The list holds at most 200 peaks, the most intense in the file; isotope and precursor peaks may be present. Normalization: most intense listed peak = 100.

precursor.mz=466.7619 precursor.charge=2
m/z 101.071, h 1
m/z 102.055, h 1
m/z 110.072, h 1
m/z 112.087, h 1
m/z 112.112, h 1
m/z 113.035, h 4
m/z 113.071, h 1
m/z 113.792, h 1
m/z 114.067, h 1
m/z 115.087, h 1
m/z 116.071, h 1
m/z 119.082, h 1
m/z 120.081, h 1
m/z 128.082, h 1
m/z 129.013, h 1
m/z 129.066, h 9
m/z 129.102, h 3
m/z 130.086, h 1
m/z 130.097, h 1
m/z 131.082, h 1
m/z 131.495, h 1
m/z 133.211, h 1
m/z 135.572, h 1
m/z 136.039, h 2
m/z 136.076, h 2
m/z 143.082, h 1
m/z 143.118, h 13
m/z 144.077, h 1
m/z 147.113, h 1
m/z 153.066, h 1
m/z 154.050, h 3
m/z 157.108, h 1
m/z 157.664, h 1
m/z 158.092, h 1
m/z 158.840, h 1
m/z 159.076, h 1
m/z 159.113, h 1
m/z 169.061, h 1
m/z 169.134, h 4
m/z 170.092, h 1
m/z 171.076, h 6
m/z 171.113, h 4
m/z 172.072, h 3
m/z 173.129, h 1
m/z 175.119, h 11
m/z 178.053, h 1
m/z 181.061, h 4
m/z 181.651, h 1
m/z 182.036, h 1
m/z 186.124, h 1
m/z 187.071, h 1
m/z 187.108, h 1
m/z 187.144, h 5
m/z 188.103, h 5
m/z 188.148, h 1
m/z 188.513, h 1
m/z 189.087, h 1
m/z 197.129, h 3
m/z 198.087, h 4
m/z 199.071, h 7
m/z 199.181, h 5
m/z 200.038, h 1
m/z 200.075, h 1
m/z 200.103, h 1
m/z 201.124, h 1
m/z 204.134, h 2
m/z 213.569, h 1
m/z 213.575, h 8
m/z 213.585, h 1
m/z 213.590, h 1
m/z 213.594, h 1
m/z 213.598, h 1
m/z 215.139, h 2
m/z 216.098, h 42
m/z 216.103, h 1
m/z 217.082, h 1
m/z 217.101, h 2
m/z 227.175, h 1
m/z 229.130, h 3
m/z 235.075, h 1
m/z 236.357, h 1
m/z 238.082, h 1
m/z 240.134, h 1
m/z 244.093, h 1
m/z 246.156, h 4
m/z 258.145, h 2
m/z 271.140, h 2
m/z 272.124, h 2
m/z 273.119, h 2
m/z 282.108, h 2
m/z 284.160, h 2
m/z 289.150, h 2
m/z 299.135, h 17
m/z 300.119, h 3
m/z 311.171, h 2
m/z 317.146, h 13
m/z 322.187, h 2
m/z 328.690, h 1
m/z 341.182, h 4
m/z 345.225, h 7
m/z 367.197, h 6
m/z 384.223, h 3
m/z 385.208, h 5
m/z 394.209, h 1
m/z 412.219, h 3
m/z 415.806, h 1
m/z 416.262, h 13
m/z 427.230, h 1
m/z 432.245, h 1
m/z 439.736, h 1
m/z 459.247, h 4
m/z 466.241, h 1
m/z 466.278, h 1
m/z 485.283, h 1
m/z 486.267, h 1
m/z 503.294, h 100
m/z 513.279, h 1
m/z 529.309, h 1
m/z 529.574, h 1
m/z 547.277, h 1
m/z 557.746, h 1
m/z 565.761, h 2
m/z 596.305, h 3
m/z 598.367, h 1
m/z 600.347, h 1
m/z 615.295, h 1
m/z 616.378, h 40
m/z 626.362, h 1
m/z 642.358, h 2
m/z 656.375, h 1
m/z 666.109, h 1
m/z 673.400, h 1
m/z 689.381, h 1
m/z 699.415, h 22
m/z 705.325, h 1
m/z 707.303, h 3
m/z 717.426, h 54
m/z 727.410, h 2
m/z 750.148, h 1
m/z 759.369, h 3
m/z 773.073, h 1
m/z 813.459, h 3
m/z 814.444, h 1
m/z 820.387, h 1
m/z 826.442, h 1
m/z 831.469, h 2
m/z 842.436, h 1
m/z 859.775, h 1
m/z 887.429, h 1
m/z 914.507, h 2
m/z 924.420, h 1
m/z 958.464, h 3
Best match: TNTISAVAR (99%)
Elemental formula: C38H69N13O14 | Calculated mass: 931.5087 Da | Mass error: +0.6 ppm | Bonds covered: 8 of 8 | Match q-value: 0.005 | Measured neutral mass: 931.509 Da | Residues the ladder does not order: none
Assignments: immonium R-NH3 112.087 | int. SA-CO 131.082 | int. AV-CO 143.118 | y1-H2O 157.108 | y1-NH3 158.092 | int. SA 159.076 | int. AV 171.113 | int. IS-CO 173.129 | y1 175.119 | int. TI-CO 187.144 | a2 188.103 | int. TI-CO 13C 188.148 | int. TI-H2O 197.129 | b2-H2O 198.087 | b2-NH3 199.071 | b2-NH3 13C 200.075 | int. IS 201.124 | int. TI 215.139 | b2 216.098 | b2 13C 217.101 | y2-NH3 229.130 | int. SAV-H2O 240.134 | y2 246.156 | int. SAV 258.145 | a3 289.150 | b3-H2O 299.135 | b3-NH3 300.119 | b3 317.146 | y3 345.225 | b4-H2O 412.219 | y4 416.262 | y5-H2O 485.283 | y5-NH3 486.267 | y5 503.294 | y6-H2O 598.367 | y6 616.378 | y7-H2O 699.415 | y7 717.426 | y8-H2O 813.459 | y8-NH3 814.444 | y8 831.469

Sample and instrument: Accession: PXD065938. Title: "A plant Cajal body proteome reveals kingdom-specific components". In terms of species, the sample is from Nicotiana benthamiana. Protease for the digest: trypsin. Charge deconvolution was applied to those fragments whose charge was readable.